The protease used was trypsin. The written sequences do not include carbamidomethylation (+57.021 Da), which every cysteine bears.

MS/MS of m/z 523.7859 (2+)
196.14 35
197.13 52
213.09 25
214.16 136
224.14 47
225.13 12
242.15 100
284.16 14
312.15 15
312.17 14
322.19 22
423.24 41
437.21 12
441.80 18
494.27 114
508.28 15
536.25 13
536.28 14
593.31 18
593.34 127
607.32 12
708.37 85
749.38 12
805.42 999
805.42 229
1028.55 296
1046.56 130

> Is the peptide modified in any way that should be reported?
No, nothing to report.

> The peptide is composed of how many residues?
The peptide is 9 residues long.

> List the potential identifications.
QLPDVATFR (high)

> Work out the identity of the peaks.
a2: 214.16
b2-H2O: 224.14
b2-NH3: 225.13
b2: 242.15
y2: 322.19
y3: 423.24
b4-NH3: 437.21
y4: 494.27
y5: 593.34
y6: 708.37
y7: 805.42
p: 1046.56

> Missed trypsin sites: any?
Count: 0.

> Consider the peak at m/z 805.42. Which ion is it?
Peak at m/z 805.42, assigned y7: the last 7 residues (PDVATFR), charge 1+.

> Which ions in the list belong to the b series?
b2.